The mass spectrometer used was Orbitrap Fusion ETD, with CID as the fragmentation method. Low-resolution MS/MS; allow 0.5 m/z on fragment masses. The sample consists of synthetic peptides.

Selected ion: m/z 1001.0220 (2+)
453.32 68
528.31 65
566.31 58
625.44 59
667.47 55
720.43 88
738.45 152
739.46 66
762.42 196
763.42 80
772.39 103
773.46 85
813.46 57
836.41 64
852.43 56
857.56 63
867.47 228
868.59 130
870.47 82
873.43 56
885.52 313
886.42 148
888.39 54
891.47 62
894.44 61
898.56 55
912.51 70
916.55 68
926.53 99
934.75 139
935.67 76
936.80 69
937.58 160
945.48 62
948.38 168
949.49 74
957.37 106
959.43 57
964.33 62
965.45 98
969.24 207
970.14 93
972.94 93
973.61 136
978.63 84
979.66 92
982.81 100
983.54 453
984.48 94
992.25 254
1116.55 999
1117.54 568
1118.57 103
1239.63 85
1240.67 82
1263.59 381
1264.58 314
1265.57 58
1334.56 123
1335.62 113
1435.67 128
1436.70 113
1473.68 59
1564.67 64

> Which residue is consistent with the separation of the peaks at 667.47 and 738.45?
The step is 70.98; alanine (A) has residue mass 71.04 and matches it.

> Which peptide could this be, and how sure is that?
LPILETAFPAGEPHPSPLD
Probability: 99%

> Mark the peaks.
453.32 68 unknown
528.31 65 y5
566.31 58 b5
625.44 59 unknown
667.47 55 b6
720.43 88 b7-H2O
738.45 152 b7
739.46 66 b7 isotope
762.42 196 y7
763.42 80 y7 isotope
772.39 103 unknown
773.46 85 unknown
813.46 57 unknown
836.41 64 unknown
852.43 56 unknown
857.56 63 a8
867.47 228 b8-H2O
868.59 130 b8-H2O isotope
870.47 82 unknown
873.43 56 y8-H2O
885.52 313 b8
886.42 148 b8 isotope
888.39 54 unknown
891.47 62 y8
894.44 61 unknown
898.56 55 unknown
912.51 70 unknown
916.55 68 unknown
926.53 99 unknown
934.75 139 b18^2+
935.67 76 unknown
936.80 69 unknown
937.58 160 unknown
945.48 62 unknown
948.38 168 y9
949.49 74 y9 isotope
957.37 106 unknown
959.43 57 unknown
964.33 62 unknown
965.45 98 unknown
969.24 207 unknown
970.14 93 unknown
972.94 93 unknown
973.61 136 unknown
978.63 84 unknown
979.66 92 unknown
982.81 100 unknown
983.54 453 unknown
984.48 94 unknown
992.25 254 precursor-H2O^2+
1116.55 999 y11
1117.54 568 y11 isotope
1118.57 103 unknown
1239.63 85 b12
1240.67 82 b12 isotope
1263.59 381 y12
1264.58 314 y12 isotope
1265.57 58 unknown
1334.56 123 y13
1335.62 113 y13 isotope
1435.67 128 y14
1436.70 113 y14 isotope
1473.68 59 b14
1564.67 64 y15

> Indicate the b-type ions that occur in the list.
b5, b6, b7, b8, b12, b14 and b18.